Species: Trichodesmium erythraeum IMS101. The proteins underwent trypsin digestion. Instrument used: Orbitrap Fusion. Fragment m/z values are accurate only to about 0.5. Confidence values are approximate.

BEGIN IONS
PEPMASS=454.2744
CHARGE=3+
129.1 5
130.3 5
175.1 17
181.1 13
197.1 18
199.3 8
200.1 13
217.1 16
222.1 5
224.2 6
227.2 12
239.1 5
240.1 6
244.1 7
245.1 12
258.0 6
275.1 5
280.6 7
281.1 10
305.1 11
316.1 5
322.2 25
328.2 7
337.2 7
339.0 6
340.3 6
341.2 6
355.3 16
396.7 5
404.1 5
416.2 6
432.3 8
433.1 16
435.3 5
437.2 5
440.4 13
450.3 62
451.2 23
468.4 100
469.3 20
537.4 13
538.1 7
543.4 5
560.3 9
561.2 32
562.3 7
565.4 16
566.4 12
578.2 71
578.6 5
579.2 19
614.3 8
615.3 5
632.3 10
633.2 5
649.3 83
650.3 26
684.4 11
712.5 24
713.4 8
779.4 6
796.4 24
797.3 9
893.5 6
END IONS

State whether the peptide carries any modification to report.
Modifications to report: none.

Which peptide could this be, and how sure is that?
KLLLPFAQQFR (confidence 99%)

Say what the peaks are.
175.1 is y1, 322.2 is y2, 450.3 is y3, 578.2 is y4, 649.3 is y5, 796.4 is y6, 893.5 is y7, 355.3 is b3, 468.4 is b4, 565.4 is b5, 712.5 is b6, 305.1 is y2-NH3, 432.3 is y3-H2O, 433.1 is y3-NH3, 561.2 is y4-NH3, 632.3 is y5-NH3, 224.2 is b2-H2O, 337.2 is b3-H2O, 440.4 is a4, 560.3 is y9++ or y4-H2O, 451.2 is y3 isotope, 469.3 is b4 isotope, 562.3 is y4-NH3 isotope, 633.2 is y5-NH3 isotope, 650.3 is y5 isotope, 713.4 is b6 isotope, 797.3 is y6 isotope

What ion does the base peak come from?
Ion b4 is the peak at m/z 468.4: the first 4 residues (KLLL), charge 1+.